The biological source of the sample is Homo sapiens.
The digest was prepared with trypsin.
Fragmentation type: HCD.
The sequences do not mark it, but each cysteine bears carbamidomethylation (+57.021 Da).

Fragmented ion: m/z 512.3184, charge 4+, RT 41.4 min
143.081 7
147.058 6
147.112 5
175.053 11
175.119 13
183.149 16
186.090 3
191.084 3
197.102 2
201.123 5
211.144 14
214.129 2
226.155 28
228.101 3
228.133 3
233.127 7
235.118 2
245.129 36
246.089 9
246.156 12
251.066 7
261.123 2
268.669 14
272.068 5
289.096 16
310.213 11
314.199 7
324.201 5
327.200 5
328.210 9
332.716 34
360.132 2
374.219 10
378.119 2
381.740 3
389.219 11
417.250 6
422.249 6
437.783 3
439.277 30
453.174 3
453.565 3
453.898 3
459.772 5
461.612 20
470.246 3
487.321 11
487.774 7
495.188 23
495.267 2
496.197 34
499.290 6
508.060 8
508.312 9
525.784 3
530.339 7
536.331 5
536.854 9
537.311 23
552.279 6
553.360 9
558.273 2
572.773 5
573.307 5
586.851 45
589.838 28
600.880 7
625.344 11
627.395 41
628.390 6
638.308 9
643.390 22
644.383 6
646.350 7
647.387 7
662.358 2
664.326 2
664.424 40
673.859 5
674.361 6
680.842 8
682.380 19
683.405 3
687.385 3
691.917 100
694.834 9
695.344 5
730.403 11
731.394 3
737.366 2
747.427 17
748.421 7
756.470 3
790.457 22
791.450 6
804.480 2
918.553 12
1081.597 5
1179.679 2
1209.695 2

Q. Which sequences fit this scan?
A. RGPKPKPLVVQVPTFARR
Confidence: very strong, 99%

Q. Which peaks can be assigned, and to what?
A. 175.12 = y1, 183.15 = internal PL-CO, 197.10 = b2-NH3, 211.14 = internal PL, 214.13 = b2, 226.16 = internal PK, 228.13 = internal VQ, 268.67 = b5^2+, 310.21 = internal PLV, 324.20 = b6-NH3^2+, 327.20 = internal VVQ, 332.72 = b6^2+, 374.22 = y6^2+, 422.25 = b4-NH3, 437.78 = b8^2+, 439.28 = b4, 461.61 = y12^3+, 487.32 = b9^2+, 487.77 = y8^2+, 508.06 = parent-NH3^4+, 508.31 = parent-NH3^4+ M+1, 536.33 = b5, 536.85 = b10^2+, 537.31 = y9^2+, 586.85 = y10^2+, 600.88 = b11^2+, 643.39 = y11^2+, 664.42 = b6, 683.41 = y12-NH3^2+, 691.92 = y12^2+, 730.40 = y6-NH3, 747.43 = y6, 804.48 = y14^2+

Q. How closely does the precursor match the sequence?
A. theoretical_mz=512.3166; error=+3.4 ppm.